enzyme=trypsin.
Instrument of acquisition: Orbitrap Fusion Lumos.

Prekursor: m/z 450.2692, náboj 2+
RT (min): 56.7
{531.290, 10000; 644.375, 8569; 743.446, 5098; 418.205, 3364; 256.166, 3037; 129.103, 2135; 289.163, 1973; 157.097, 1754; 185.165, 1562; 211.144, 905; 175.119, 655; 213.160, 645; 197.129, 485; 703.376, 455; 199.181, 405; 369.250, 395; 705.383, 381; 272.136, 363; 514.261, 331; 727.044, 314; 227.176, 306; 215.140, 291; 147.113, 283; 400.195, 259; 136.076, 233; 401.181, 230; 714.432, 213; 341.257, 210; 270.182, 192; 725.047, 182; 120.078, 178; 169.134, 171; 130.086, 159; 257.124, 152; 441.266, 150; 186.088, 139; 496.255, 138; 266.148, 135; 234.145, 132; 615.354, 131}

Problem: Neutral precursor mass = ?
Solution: Take the m/z, subtract 1.00728, multiply what remains by 2, and you get 898.524 Da.

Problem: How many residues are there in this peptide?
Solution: Residues: 9.

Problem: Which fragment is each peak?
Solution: y1 175.119 | y3 289.163 | y4 418.205 | y5 531.290 | y5^2+ 266.148 | y6 644.375 | y7 743.446 | b2 157.097 | b3 256.166 | b4 369.250 | y3-NH3 272.136 | y4-H2O 400.195 | y4-NH3 401.181 | y5-NH3 514.261 | a2 129.103 | a4 341.257 | parent-H2O^2+ 441.266 | int. VI-CO 185.165 | int. IL-CO 199.181 | int. VI 213.160 | int. IL 227.176

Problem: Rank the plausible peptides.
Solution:
1. GVVILEGGR (confidence 99%)

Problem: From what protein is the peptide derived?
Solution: Aminopeptidase P N-terminal domain-containing protein (g.21671, A0A1B6GG78, Cuerna arida), residues 43 to 51.

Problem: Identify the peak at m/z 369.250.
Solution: The ion b4 accounts for m/z 369.250: the first 4 residues (GVVI), charge 1+.

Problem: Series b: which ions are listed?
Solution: b2, b3 and b4.

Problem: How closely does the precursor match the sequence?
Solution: By calculation the m/z is 450.2691, which means an error of +0.3 ppm.